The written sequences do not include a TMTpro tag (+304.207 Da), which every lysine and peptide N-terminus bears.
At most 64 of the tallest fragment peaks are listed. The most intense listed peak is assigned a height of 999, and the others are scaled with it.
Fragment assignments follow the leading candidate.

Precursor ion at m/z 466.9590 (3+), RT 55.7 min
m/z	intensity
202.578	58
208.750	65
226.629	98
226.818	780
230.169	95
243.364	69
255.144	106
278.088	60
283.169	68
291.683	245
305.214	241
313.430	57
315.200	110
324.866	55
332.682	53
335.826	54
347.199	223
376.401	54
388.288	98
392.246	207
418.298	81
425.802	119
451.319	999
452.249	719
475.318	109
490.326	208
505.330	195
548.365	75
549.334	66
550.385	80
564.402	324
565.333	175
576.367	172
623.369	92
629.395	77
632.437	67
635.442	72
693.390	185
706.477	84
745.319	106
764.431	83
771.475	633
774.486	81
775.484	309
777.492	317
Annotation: y_1 (451.319), y_2 (564.402), y_3 (635.442), y_4 (706.477), b_1 (452.249), b_2 (565.333), b_3 (693.390), b_4 (764.431), b_3-CH4SO (629.395), cleaved tag (305.214)
Rank 1: M(ox)LQAAIK (99%)
Mods: oxidation on M1; Molecular formula: C50[13C]14H113N11[15N]4O16S; Calculated mass: 1397.8562 Da; Matched intensity: 36%; Bonds covered: 6 of 6; Protein match: Glutamyl-tRNA amidotransferase (Bd0240, Q6MR59); Location: 28-34; Order taken from the database: none

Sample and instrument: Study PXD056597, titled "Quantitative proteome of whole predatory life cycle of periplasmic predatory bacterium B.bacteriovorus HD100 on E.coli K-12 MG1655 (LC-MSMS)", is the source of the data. Source species: Bdellovibrio bacteriovorus HD100. The sample: strain: HD100 and K-12 MG1655; material: cell pellet; genotype: wild type; medium: Ca/HEPES buffer. Enzyme: trypsin. Data were collected on Orbitrap Fusion Lumos.